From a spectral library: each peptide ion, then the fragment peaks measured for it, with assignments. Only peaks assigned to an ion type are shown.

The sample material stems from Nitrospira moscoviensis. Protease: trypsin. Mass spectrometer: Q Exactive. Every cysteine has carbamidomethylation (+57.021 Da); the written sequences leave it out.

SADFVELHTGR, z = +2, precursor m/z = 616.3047
86.097 999 immonium L/I
102.055 123 immonium E
110.071 297 immonium H
120.081 570 immonium F
131.081 544 a2
159.075 471 b2
175.118 549 y1
274.102 732 b3
333.186 208 y3
421.172 151 b4
470.246 268 y4
583.323 358 y5
712.366 512 y6
811.437 260 y7
1073.536 143 y9
Probability: 99%

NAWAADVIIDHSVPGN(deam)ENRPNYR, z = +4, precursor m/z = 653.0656
186.086 625 b2
258.107 378 internal-AAD
286.138 169 internal-ADV
338.179 552 y2
357.176 343 internal-AADV
372.163 380 b3
410.213 219 y6++
474.733 244 y7++
514.252 180 y13+++
549.277 141 y4
609.283 554 y10++
658.822 211 y11++
702.336 498 y12++
746.704 159 y20+++
770.864 999 y13++
828.378 487 y14++
884.916 540 y15++
941.458 309 y16++
1200.538 177 y10-NH3
Probability: 95%